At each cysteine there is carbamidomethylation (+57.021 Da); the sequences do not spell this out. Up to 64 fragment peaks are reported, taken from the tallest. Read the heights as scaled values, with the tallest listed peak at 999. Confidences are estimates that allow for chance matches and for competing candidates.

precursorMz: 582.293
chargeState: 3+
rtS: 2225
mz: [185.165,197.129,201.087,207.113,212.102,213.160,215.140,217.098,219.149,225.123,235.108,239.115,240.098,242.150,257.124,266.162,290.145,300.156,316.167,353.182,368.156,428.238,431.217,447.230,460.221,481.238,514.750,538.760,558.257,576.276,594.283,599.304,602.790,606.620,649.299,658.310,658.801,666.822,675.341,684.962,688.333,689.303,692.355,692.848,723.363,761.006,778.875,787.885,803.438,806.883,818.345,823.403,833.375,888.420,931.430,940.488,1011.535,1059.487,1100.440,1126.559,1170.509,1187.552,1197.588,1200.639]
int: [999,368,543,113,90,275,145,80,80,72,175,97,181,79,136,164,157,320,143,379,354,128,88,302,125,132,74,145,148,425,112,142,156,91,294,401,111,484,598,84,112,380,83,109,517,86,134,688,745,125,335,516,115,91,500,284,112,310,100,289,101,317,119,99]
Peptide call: VAELQQQLEMERDR (near certain, 99%)
PTMs: none
Molecular formula: C71H121N23O26S
Theoretical neutral mass: 1743.8574 Da
Share of listed intensity explained: 37%
Backbone bonds with an ion: 7 of 13
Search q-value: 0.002
Species: Leishmania mexicana
Neutral mass: 1743.857 Da
Matched peaks:
y2 290.145
y8 2+ 538.760
y9 2+ 602.790
y10 2+ 666.822
y11 2+ 723.363
y12 2+ 787.885
y13 2+ 823.403
b3 300.156
y3-H2O 428.238
y5-NH3 689.303
y6-NH3 818.345
y7-NH3 931.430
y8-NH3 1059.487
y9-NH3 1187.552
y9-NH3 2+ 594.283
y10-NH3 2+ 658.310
y12-H2O 2+ 778.875
Probably co-isolated: LVFSVADAHKVEQGSR/3 at m/z 581.65, with b2 213.160, y4 447.230, y5 576.276, y6 675.341, y7 803.438, b9 940.488, y9 1011.535, y10 1126.559

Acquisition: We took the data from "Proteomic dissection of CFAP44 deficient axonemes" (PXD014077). The origin of the sample is Leishmania mexicana MHOM/GT/2001/U1103. Conditions of this sample: strain: MHOM/GT/2001/U1103 Cas9 T7; material: flagellar skeletons (axonemes) of promastigotes; genotype: parental (Cas9 T7); extract: detergent- and salt-insoluble flagellar skeleton fraction. The sample was digested using trypsin. Spectra were acquired by HCD fragmentation; the instrument was Q Exactive.